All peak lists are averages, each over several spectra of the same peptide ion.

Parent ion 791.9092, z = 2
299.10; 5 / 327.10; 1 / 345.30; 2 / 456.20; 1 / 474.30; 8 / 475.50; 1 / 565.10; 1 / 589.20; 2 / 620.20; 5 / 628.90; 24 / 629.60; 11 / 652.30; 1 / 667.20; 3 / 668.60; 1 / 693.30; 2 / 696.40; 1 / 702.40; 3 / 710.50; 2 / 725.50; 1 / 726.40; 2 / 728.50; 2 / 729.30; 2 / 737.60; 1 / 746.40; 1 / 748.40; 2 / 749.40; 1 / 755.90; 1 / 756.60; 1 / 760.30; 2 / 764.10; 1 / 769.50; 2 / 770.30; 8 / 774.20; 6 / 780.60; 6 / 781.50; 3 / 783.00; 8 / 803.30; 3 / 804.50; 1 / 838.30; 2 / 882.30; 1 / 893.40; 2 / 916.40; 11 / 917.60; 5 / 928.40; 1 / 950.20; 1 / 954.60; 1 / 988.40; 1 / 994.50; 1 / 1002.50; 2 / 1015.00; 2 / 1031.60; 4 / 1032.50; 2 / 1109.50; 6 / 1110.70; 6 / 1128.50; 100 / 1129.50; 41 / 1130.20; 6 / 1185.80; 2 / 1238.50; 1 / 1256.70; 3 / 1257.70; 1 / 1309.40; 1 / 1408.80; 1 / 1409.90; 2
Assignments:
- 299.10: a2
- 474.30: y4
- 628.90: y11²⁺
- 667.20: b5
- 702.40: y6
- 780.60: b6
- 781.50: b6 isotope
- 783.00: prec-H2O²⁺
- 803.30: y7
- 916.40: y8
- 917.60: y8 isotope
- 1031.60: y9
- 1032.50: y9 isotope
- 1109.50: b9
- 1110.70: y10-H2O
- 1128.50: y10
- 1129.50: y10 isotope
- 1256.70: y11
- 1257.70: y11 isotope
Candidate: YYKPDLTIDEAVR
Conf.: confident
Modifications: none; Molecular formula: C72H111N17O23; Calculated mass: 1581.8039 Da; Bonds covered: 7 of 12; Protein match: Probable proteasome subunit beta type-4 (SPAC31A2.04c, Q09720); Protein positions: 147-159; Protein's organism: Schizosaccharomyces pombe

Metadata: Sample origin: Schizosaccharomyces pombe. Fragmentation was carried out by CID. Expect fragment mass errors of up to 0.5 m/z.